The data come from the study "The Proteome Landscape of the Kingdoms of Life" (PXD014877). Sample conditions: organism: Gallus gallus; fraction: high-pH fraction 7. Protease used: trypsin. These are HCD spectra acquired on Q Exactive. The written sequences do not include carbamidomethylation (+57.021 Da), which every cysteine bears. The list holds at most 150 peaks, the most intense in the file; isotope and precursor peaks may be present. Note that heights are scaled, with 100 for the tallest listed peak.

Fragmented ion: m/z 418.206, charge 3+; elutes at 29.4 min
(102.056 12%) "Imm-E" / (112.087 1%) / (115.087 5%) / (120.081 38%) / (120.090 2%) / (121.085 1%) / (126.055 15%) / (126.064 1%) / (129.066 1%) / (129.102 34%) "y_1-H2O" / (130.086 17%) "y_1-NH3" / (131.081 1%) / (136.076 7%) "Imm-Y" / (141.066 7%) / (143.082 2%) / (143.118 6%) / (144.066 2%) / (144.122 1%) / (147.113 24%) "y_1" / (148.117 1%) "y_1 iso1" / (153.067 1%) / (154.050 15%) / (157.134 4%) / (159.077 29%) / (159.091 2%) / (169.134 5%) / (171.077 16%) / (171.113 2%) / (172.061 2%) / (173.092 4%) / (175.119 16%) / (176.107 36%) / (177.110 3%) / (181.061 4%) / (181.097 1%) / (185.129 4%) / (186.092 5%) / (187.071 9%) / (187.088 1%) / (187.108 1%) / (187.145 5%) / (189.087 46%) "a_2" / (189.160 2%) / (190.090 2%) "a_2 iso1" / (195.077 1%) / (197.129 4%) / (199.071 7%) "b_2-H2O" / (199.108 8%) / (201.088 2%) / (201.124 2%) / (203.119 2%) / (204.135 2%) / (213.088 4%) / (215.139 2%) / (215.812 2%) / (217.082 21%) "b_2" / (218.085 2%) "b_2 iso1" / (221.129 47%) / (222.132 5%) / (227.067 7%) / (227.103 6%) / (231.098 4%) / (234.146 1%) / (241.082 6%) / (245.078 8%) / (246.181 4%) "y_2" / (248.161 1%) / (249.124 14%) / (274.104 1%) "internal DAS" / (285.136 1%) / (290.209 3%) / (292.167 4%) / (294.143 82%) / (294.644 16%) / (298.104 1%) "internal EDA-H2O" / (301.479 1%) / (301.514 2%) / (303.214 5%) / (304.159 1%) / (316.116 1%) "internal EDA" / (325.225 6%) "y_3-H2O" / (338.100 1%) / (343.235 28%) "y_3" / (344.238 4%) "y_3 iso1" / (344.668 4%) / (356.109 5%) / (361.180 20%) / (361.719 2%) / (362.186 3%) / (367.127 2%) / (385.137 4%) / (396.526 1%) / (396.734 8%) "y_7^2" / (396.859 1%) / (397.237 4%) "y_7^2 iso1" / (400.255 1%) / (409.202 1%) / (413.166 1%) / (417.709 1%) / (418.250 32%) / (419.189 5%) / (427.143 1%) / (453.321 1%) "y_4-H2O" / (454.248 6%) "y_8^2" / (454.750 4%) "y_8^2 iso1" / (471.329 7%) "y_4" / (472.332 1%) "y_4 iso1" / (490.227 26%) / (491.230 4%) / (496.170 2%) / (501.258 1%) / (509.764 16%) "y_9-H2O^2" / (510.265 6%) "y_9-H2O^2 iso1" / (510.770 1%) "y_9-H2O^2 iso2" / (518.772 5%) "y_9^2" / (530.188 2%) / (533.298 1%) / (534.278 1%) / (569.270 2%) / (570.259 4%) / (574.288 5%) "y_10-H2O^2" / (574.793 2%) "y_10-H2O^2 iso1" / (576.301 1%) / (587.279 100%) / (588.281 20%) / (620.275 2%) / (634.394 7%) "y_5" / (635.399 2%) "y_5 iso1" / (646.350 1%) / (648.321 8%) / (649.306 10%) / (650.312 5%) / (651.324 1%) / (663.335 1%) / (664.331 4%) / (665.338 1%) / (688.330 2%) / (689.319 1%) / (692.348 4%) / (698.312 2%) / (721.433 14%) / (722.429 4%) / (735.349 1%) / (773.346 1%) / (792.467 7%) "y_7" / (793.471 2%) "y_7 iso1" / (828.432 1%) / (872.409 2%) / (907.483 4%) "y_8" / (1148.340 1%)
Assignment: SEEDASYKPVK - very high, 99%
Modified residues: none
Intensity explained: 27%
Precursor neutral mass: 1251.596 Da
Order not shown by the fragments: S1-E2, A5-S6